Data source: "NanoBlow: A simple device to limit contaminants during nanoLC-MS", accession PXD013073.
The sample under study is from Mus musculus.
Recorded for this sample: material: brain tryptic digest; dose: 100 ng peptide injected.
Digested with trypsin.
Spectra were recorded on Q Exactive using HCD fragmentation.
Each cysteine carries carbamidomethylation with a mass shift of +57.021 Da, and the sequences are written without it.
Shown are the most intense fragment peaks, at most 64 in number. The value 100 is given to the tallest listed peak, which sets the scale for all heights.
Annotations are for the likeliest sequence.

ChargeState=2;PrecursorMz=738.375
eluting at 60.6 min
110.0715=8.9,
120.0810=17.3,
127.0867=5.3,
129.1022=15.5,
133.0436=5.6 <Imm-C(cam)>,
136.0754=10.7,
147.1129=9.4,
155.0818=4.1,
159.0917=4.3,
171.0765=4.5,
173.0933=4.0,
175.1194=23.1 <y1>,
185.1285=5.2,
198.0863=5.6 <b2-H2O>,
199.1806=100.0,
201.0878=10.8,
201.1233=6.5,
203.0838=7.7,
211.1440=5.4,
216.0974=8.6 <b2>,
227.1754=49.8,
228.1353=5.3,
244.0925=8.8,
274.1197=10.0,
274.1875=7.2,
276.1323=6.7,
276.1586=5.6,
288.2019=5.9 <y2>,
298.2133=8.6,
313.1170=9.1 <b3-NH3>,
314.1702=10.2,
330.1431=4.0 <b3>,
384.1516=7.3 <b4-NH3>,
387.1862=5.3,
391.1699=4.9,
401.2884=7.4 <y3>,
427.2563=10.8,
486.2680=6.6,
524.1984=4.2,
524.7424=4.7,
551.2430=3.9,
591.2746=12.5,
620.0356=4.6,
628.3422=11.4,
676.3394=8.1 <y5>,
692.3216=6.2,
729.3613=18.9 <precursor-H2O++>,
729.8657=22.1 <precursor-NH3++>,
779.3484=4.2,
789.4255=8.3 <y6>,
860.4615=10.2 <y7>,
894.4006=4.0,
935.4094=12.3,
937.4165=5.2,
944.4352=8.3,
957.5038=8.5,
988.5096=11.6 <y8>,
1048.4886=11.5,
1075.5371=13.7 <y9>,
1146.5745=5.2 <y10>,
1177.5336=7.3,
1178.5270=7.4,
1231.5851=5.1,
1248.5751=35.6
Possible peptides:
1) QSNASQALCDIIR - near certain, 99%
Modified residues: only the fixed ones
Molecular formula: C59H102N20O22S
Intensity explained: 25%
Backbone bonds with an ion: 10 of 12
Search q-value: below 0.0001
Measured neutral mass: 1474.735 Da